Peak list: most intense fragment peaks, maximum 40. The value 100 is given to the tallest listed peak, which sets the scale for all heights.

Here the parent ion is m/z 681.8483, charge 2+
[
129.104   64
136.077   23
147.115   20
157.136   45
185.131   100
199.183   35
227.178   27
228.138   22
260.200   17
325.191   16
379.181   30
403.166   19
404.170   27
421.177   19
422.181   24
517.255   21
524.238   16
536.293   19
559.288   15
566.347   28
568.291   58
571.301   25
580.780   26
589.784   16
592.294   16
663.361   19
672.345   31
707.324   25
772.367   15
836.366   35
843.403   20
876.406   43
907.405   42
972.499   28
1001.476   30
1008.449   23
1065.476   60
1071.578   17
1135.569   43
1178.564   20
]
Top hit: IALGTAEDNVGM[Oxidation]R
Reliability: high, 99%
Alternative assignments: none
Mass error: +15.5 ppm
Matched intensity: 44%
Cleavages seen: 8 of 12
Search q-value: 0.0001
Protein match: Histidinol-phosphate aminotransferase (hisC, A0AB35FY59)
Species: Leuconostoc gelidum
Precursor neutral mass: 1361.682 Da
Stretches of unproven order: I1-A2, N9-V10, G11-R13
Ions assigned:
157.136 a2
185.131 b2
379.181 y3
524.238 y10-H2O++
580.780 y11-H2O++
589.784 y11++
592.294 y5
707.324 y6
772.367 y7-CH4SO
836.366 y7
843.403 y8-CH4SO
907.405 y8
1001.476 y10-CH4SO
1008.449 y9
1065.476 y10
1178.564 y11

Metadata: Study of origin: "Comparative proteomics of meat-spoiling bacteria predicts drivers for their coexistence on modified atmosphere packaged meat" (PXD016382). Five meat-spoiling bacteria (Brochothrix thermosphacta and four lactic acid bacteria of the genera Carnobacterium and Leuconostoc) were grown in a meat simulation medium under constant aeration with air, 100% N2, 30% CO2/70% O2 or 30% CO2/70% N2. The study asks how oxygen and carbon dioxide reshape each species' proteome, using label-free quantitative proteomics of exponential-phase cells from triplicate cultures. Recorded for this sample: material: bacterial cells; medium: meat simulation medium; time: exponential growth phase. Digested with trypsin. The spectra come from Q Exactive HF-X, and fragmentation was by HCD.